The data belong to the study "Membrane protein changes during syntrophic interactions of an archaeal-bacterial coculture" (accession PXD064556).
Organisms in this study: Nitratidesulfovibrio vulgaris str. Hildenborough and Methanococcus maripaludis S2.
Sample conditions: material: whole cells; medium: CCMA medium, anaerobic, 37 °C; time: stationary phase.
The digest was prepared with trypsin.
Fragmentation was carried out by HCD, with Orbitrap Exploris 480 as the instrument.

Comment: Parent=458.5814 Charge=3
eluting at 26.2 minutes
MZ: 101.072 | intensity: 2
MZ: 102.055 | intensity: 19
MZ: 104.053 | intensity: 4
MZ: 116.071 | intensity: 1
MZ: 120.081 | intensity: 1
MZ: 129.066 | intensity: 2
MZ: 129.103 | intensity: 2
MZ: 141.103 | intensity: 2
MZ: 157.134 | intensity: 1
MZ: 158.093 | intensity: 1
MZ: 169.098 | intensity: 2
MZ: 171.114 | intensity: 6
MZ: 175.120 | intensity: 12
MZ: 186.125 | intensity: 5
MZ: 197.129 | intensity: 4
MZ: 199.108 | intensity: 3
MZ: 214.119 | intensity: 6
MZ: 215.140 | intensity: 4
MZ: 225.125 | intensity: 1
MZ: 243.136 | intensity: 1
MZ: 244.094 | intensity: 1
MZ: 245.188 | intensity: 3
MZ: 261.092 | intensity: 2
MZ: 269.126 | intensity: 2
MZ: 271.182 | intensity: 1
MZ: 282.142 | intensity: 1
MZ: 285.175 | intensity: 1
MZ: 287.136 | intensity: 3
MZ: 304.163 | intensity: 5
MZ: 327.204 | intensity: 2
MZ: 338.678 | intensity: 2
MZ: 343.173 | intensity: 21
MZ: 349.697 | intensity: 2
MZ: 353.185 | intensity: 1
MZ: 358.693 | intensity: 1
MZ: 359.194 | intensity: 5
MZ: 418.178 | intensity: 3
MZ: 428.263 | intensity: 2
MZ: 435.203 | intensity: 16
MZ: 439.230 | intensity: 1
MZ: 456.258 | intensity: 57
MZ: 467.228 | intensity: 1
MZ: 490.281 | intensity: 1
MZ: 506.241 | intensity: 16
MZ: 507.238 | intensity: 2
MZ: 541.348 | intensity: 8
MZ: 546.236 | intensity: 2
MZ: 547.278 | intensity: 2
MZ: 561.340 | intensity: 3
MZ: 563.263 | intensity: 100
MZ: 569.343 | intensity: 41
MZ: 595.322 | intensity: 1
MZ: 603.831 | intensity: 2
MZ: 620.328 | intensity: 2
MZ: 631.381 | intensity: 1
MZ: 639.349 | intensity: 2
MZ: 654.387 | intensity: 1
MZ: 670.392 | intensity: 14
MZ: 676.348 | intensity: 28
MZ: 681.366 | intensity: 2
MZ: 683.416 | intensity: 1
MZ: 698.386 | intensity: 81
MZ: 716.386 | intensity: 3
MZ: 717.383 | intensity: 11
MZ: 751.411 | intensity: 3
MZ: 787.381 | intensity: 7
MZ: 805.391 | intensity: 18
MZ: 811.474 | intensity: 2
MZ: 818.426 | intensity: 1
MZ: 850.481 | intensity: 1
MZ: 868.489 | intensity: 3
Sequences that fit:
#1 RADLIEIGAMER - almost certain
Mods: none
Formula: C57H100N18O19S
Explained intensity: 85%
Source protein: High-molecular-weight cytochrome c (hmcA, P24092)
Neutral mass: 1372.722 Da
Fragment ions: 175.120 y1, 304.163 y2, 435.203 y3, 506.241 y4, 563.263 y5, 676.348 y6, 338.678 y6++, 805.391 y7, 343.173 b3, 456.258 b4, 569.343 b5, 285.175 b5++, 698.386 b6, 349.697 b6++, 811.474 b7, 868.489 b8, 158.093 y1-NH3, 287.136 y2-NH3, 418.178 y3-NH3, 546.236 y5-NH3, 787.381 y7-H2O, 439.230 b4-NH3, 681.366 b6-NH3, 850.481 b8-H2O, 428.263 a4, 541.348 a5, 670.392 a6, 101.072 internal GA-CO, 129.066 internal GA, 171.114 internal IG, 215.140 internal IE-CO, 225.125 internal IE-H2O, 243.136 internal IE, 261.092 internal ME, 102.055 immonium E, 104.053 immonium M